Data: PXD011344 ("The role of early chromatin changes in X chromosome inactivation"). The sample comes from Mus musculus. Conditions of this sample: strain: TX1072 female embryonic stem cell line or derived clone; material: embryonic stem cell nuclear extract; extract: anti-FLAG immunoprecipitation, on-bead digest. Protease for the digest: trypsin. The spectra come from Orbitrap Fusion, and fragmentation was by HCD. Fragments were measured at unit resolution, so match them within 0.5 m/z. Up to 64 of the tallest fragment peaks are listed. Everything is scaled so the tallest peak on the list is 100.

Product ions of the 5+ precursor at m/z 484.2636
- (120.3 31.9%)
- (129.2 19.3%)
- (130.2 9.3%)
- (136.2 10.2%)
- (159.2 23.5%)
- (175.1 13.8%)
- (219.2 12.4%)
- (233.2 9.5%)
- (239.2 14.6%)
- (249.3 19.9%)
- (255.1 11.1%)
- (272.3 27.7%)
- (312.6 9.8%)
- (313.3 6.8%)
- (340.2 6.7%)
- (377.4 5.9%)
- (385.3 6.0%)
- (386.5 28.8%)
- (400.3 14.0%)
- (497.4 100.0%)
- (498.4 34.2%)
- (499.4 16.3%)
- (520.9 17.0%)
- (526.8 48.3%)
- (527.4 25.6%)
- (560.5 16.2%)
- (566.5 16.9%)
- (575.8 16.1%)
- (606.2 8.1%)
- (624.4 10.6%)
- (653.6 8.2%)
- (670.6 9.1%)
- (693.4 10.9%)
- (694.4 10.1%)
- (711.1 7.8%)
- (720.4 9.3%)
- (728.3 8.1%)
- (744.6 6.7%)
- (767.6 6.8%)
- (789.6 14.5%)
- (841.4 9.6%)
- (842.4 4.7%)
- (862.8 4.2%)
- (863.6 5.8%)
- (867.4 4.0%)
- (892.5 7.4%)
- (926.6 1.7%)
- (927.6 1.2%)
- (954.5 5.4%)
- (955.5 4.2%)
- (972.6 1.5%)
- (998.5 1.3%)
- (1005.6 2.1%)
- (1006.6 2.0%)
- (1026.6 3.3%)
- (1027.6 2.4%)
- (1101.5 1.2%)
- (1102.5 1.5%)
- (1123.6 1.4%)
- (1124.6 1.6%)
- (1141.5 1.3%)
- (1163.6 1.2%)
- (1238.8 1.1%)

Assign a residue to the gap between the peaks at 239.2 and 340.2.
Observed 101.0, residue mass 101.0, matched to threonine (T).

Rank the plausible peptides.
* THTFHFLLGSIHGEFPVPKPR (prob. 0.99)

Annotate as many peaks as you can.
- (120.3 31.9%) [?]
- (129.2 19.3%) [?]
- (130.2 9.3%) [?]
- (136.2 10.2%) [?]
- (159.2 23.5%) [?]
- (175.1 13.8%) [y1]
- (219.2 12.4%) [?]
- (233.2 9.5%) [?]
- (239.2 14.6%) [b2]
- (249.3 19.9%) [y4++]
- (255.1 11.1%) [y2-NH3]
- (272.3 27.7%) [y2]
- (312.6 9.8%) [b5++]
- (313.3 6.8%) [?]
- (340.2 6.7%) [b3]
- (377.4 5.9%) [?]
- (385.3 6.0%) [?]
- (386.5 28.8%) [b6++]
- (400.3 14.0%) [y3]
- (497.4 100.0%) [y4]
- (498.4 34.2%) [y4 M+1]
- (499.4 16.3%) [?]
- (520.9 17.0%) [?]
- (526.8 48.3%) [b14+++]
- (527.4 25.6%) [?]
- (560.5 16.2%) [?]
- (566.5 16.9%) [?]
- (575.8 16.1%) [b15+++]
- (606.2 8.1%) [?]
- (624.4 10.6%) [b5]
- (653.6 8.2%) [?]
- (670.6 9.1%) [?]
- (693.4 10.9%) [y6]
- (694.4 10.1%) [?]
- (711.1 7.8%) [y13++]
- (720.4 9.3%) [?]
- (728.3 8.1%) [?]
- (744.6 6.7%) [?]
- (767.6 6.8%) [y14++]
- (789.6 14.5%) [b14++]
- (841.4 9.6%) [?]
- (842.4 4.7%) [?]
- (862.8 4.2%) [b15++]
- (863.6 5.8%) [?]
- (867.4 4.0%) [b7-NH3]
- (892.5 7.4%) [?]
- (926.6 1.7%) [?]
- (927.6 1.2%) [?]
- (954.5 5.4%) [?]
- (955.5 4.2%) [?]
- (972.6 1.5%) [?]
- (998.5 1.3%) [?]
- (1005.6 2.1%) [?]
- (1006.6 2.0%) [?]
- (1026.6 3.3%) [y9]
- (1027.6 2.4%) [y9 M+1]
- (1101.5 1.2%) [?]
- (1102.5 1.5%) [?]
- (1123.6 1.4%) [?]
- (1124.6 1.6%) [?]
- (1141.5 1.3%) [b10]
- (1163.6 1.2%) [y10]
- (1238.8 1.1%) [?]